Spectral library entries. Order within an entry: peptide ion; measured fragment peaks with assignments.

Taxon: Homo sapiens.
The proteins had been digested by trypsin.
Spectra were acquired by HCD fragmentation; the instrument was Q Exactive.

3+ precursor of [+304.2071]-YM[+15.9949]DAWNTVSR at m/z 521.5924
101.071	6	?
110.072	45	?
112.087	5	imm R-NH3
115.087	5	?
120.081	18	?
136.076	7	imm Y
156.077	11	?
158.092	9	y1-NH3
159.092	23	imm W
166.086	6	?
171.076	38	?
175.119	27	y1
185.165	7	?
199.071	100	?
230.170	9	?
258.179	7	?
259.140	8	?
266.150	5	?
276.166	86	?
284.160	38	?
305.214	18	cleaved tag
312.155	34	?
323.171	5	?
336.167	4	?
390.303	10	?
418.298	55	?
440.283	6	a1
451.320	17	?
462.266	5	y4
468.278	20	b1
508.341	7	?
519.252	28	?
576.309	11	y5
580.362	9	?
632.336	37	?
666.342	10	b3-CH4SO
708.457	5	?
730.339	9	b3
731.404	35	?
762.390	7	y6
Estimated probability: 0.99

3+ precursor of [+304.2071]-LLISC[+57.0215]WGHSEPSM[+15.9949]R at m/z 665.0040
110.072	100	imm H
120.081	10	?
136.076	8	?
158.092	7	y1-NH3
159.092	53	imm W
167.093	10	internal GH-CO
175.119	24	y1
195.088	13	internal GH
201.123	7	internal IS
213.087	7	?
229.118	12	?
230.170	14	?
233.180	8	?
305.214	18	cleaved tag
321.209	11	?
323.225	15	?
390.303	9	a1
398.191	8	?
418.298	44	b1
425.214	9	?
441.199	11	?
442.241	44	y4-CH4SO
451.320	20	?
506.239	8	y4
522.356	9	?
531.382	57	b2
571.283	9	y5-CH4SO
644.466	27	b3
658.315	40	y6-CH4SO
713.487	8	b4-H2O
722.313	9	y6
731.498	15	b4
734.437	7	?
791.459	13	?
795.374	15	y7-CH4SO
852.395	26	y8-CH4SO
891.530	8	b5
1038.475	8	y9-CH4SO
1134.629	8	b7
1285.538	11	y11-CH4SO
Estimated probability: 0.99

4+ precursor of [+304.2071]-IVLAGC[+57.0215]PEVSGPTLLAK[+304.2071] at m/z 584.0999
110.072	7	?
120.081	13	?
123.081	7	?
136.076	9	?
146.092	6	?
157.133	6	?
171.113	7	internal PT-CO
181.097	11	internal PT-H2O
199.108	28	internal PT
204.087	6	?
227.102	48	internal PE
230.170	11	?
238.118	10	?
305.214	17	cleaved tag
315.729	8	?
321.209	13	?
325.149	11	?
326.171	16	internal PEV
351.248	10	?
388.289	6	?
390.303	17	a1
418.298	55	b1
438.234	9	?
450.289	5	?
451.320	83	y1
489.372	6	a2
517.367	91	b2
521.354	6	?
522.357	100	y2
630.450	82	b3
631.375	9	?
635.441	33	y3
650.314	14	?
668.325	5	?
701.487	34	b4
748.524	5	y4
758.509	35	b5
827.531	7	?
890.544	13	a6
918.538	25	b6
Estimated probability: 0.99

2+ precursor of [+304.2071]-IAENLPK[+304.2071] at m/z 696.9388
110.071	6	?
120.081	4	?
136.076	4	?
175.119	5	?
230.170	23	?
232.177	5	?
233.180	9	?
305.214	32	cleaved tag
315.129	5	internal AEN
388.235	4	?
388.287	7	?
390.303	24	a1
393.252	4	?
394.254	5	?
418.298	40	b1
451.320	23	y1
489.336	16	b2
490.294	12	?
547.369	4	?
548.372	100	y2
564.402	4	?
575.386	4	?
603.378	8	?
618.378	17	b3
634.373	7	?
645.424	9	?
661.457	11	y3
704.426	7	a4
732.420	46	b4
775.498	5	y4
790.499	12	?
817.509	13	a5
845.504	27	b5
904.540	4	y5
975.577	9	y6
1231.739	6	?
1232.738	10	?
1235.752	7	?
1236.755	7	?
1237.759	9	?
Estimated probability: 0.99

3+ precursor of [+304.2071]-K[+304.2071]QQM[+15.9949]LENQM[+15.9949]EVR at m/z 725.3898
158.092	15	y1-NH3
175.119	84	y1
230.170	50	?
232.177	17	?
233.180	19	?
257.161	15	y2-NH3
274.187	100	y2
305.214	25	cleaved tag
355.264	19	?
369.262	34	b1^2
403.230	15	y3
419.293	15	?
433.291	21	b2^2
483.323	26	?
497.320	31	b3^2
538.840	20	?
577.380	14	?
654.045	28	?
659.903	19	?
675.711	14	?
682.724	92	?
704.057	32	prec-CH4SO^3
728.368	41	y6-CH4SO
857.409	24	y7-CH4SO
900.995	15	?
935.004	16	?
943.014	23	?
943.515	71	?
945.522	66	?
970.498	29	y8-CH4SO
975.514	28	?
1053.532	26	?
1181.596	14	?
1309.650	23	?
1725.887	39	?
1727.851	23	?
1729.907	18	?
1733.921	26	?
1735.881	29	?
1736.921	26	?
Estimated probability: 0.99